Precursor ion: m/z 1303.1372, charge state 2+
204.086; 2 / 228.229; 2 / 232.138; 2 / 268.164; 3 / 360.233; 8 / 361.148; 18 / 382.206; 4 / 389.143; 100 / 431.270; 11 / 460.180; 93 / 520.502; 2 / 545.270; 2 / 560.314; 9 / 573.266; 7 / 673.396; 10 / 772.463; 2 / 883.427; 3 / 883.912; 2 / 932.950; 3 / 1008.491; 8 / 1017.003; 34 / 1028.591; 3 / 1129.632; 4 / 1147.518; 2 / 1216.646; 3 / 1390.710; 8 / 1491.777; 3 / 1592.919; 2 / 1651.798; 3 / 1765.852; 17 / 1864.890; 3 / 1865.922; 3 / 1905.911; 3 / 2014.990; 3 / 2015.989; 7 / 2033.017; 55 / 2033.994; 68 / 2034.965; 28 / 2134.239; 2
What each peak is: 360.233 is y3 | 431.270 is y4 | 560.314 is y5 | 673.396 is y6 | 772.463 is y7 | 1028.591 is y10 | 1129.632 is y11 | 1216.646 is y12 | 1390.710 is y14 | 1491.777 is y15 | 1651.798 is y16 | 1765.852 is y17 | 883.427 is y17^2+ | 1864.890 is y18 | 932.950 is y18^2+ | 2033.017 is y20 | 1017.003 is y20^2+ | 389.143 is b4 | 460.180 is b5 | 573.266 is b6 | 2014.990 is y20-H2O | 2015.989 is y20-NH3 | 1008.491 is y20-NH3^2+ | 361.148 is a4 | 545.270 is a6 | 268.164 is internal PAV | 382.206 is internal PAVN
ID: AN[-17.0265]GYAIPAVNC[+57.0215]TSSSTANAVLEAGRK
Estimated confidence: likely, 70%

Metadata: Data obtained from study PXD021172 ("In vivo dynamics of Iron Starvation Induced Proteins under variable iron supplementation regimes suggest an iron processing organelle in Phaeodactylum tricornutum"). The material is from Phaeodactylum tricornutum. Experimental condition: material: cells. The peptides come from proteins digested with trypsin. The measurements were made on Q Exactive Plus.